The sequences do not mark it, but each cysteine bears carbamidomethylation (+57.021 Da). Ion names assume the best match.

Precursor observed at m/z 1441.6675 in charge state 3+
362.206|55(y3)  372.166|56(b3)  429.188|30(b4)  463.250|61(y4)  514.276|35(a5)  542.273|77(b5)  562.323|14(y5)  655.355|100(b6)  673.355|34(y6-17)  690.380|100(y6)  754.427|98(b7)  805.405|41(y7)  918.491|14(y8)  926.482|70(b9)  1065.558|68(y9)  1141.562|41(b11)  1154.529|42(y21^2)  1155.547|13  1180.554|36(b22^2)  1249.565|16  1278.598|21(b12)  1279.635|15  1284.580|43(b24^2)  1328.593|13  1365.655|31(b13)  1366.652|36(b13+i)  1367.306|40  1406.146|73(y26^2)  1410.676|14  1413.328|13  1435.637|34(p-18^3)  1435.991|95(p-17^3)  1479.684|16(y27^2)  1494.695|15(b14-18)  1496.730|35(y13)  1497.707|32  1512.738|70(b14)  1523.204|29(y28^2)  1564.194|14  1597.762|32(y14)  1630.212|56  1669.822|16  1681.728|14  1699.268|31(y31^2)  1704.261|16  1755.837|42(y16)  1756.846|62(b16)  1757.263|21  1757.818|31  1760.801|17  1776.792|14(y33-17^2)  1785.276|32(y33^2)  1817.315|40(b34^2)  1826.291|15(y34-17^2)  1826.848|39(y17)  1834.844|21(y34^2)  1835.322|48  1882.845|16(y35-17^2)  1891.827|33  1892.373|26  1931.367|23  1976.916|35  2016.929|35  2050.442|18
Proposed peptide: SHFGLIVGDSQHSFPFSGDETNHASATSTQDFLDQVTSQK, probability 99%
Modifications: none
Chemical formula: C187H276N52O67
Bonds covered: 24 of 39
Organism: Homo sapiens
Precursor neutral mass: 4321.981 Da

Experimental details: The sample under study is from Homo sapiens. Conditions of this sample: treatment: SP1 motif DNA; method: label-free. Proteins were digested with trypsin. Fragmented using HCD.